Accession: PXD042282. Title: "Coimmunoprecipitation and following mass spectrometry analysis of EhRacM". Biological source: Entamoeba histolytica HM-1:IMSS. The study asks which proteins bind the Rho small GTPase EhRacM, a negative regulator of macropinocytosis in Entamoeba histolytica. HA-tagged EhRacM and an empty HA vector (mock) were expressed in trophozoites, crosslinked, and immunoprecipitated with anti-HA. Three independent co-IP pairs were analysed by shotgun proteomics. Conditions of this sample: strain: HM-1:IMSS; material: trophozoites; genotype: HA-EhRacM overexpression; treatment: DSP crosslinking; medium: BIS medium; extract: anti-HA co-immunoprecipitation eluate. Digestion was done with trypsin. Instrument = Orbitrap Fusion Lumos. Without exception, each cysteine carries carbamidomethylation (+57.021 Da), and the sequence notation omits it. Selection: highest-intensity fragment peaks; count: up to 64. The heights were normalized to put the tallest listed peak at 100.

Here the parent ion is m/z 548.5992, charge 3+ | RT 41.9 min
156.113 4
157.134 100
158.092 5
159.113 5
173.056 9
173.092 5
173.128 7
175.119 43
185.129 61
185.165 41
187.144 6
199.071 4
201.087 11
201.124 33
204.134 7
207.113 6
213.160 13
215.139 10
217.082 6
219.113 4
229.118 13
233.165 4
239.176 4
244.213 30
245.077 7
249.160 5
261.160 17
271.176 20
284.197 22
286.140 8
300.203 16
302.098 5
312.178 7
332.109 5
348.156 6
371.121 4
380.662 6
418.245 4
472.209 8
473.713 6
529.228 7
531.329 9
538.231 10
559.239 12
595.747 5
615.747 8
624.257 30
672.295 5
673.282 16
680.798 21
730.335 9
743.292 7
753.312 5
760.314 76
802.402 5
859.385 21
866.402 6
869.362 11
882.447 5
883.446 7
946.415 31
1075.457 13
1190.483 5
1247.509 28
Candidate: AIVLGDESVSNSCHR
Reliability: 0.99
Chemical formula: C66H110N22O25S; Error: +1.5 ppm; Cleavages seen: 13 of 14; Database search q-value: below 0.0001; Taxon: Entamoeba histolytica; Measured neutral mass: 1642.776 Da; Residues whose order the peaks leave open: A1-I2
What each peak is: 175.119 = y1, 312.178 = y2, 472.209 = y3, 559.239 = y4, 673.282 = y5, 760.314 = y6, 380.662 = y6 2+, 859.385 = y7, 946.415 = y8, 473.713 = y8 2+, 1075.457 = y9, 538.231 = y9 2+, 1190.483 = y10, 595.747 = y10 2+, 1247.509 = y11, 624.257 = y11 2+, 680.798 = y12 2+, 730.335 = y13 2+, 185.129 = b2, 284.197 = b3, 158.092 = y1-NH3, 743.292 = y6-NH3, 529.228 = y9-H2O 2+, 615.747 = y11-NH3 2+, 157.134 = a2, 173.056 = GD internal, 185.165 = IV-CO internal, 199.071 = ES-H2O internal, 213.160 = IV internal, 217.082 = ES internal, 245.077 = DE internal, 286.140 = LGD internal, 302.098 = GDE internal, 332.109 = DES internal